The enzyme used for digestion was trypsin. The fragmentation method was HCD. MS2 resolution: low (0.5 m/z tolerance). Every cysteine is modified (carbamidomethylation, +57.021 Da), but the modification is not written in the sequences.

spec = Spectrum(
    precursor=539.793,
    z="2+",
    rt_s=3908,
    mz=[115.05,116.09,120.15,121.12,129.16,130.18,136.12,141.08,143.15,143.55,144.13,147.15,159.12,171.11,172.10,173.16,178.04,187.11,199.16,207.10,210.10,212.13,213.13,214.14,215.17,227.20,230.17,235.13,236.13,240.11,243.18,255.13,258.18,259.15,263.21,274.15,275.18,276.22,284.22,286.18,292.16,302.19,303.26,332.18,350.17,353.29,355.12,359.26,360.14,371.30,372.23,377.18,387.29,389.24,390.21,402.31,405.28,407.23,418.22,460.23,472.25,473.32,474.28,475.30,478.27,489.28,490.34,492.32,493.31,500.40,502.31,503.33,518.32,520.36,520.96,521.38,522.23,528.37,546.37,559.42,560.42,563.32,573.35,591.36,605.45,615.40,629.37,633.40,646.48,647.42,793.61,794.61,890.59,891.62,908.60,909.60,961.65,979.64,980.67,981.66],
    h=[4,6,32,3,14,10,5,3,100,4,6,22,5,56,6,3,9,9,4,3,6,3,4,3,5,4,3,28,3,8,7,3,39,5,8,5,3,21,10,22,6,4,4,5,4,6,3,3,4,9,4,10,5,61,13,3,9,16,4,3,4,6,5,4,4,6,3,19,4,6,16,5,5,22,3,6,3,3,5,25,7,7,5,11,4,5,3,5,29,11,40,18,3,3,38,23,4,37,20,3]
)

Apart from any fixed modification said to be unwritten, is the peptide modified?
None.

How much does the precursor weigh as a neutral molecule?
Multiplying (m/z − 1.00728) by 2 gives a neutral mass of 1077.571 Da.

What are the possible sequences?
  VADFSGLLEK, probability 0.99

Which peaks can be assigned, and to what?
120.15 [immonium F], 129.16 [y1-H2O], 143.15 [a2], 147.15 [y1], 171.11 [b2], 258.18 [a3], 276.22 [y2], 286.18 [b3], 371.30 [y3-H2O], 389.24 [y3], 390.21 [y3 13C], 405.28 [a4], 492.32 [a5], 502.31 [y4 or b5-H2O], 520.36 [b5], 559.42 [y5], 560.42 [y5 13C], 646.48 [y6], 647.42 [y6 13C], 793.61 [y7], 794.61 [y7 13C], 890.59 [y8-H2O], 908.60 [y8], 909.60 [y8 13C], 961.65 [y9-H2O], 979.64 [y9], 980.67 [y9 13C]

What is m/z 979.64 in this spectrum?
m/z 979.64 is labelled y9, which refers to the last 9 residues (ADFSGLLEK), charge 1+.

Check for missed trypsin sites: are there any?
It has none.

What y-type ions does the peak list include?
y1, y2, y3, y5, y6, y7, y8 and y9.